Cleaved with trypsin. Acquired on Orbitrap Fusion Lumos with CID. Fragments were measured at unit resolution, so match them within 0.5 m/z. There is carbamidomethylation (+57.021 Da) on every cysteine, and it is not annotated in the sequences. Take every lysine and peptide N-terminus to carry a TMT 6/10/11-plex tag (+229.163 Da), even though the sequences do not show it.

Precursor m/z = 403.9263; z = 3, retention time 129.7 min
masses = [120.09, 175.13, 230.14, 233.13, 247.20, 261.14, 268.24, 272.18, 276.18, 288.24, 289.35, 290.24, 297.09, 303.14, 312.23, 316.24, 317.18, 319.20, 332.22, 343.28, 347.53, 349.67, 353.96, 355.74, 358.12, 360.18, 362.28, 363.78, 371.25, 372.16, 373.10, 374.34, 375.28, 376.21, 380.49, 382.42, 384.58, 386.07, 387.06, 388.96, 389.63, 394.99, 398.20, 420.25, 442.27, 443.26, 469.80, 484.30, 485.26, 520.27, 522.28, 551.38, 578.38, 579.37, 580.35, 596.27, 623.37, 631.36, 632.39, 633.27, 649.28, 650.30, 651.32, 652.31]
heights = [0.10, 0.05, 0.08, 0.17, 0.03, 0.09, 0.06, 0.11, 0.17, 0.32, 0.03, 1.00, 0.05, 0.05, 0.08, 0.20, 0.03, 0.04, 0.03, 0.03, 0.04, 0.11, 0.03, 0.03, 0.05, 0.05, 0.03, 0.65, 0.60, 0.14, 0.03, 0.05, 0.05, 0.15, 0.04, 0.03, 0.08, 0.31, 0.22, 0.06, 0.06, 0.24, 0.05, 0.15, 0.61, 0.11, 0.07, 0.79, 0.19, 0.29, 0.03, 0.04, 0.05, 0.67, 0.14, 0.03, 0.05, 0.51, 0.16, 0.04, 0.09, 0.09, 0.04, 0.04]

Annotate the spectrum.
175.13 (y1), 272.18 (y2), 371.25 (y3), 484.30 (y4), 631.36 (y5), 316.24 (y5++), 384.58 (y6++), 343.28 (b1), 442.27 (b2), 579.37 (b3), 363.78 (b4++), 420.25 (b5++), 469.80 (b6++), 551.38 (a3), 290.24 (b3++ or y7+++), 120.09 (imm(F)), 372.16 (y3 isotope), 443.26 (b2 isotope), 485.26 (y4 isotope), 580.35 (b3 isotope), 632.39 (y5 isotope)

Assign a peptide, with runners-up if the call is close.
IVHFIVPR
ID confidence: secure
Runners-up: none found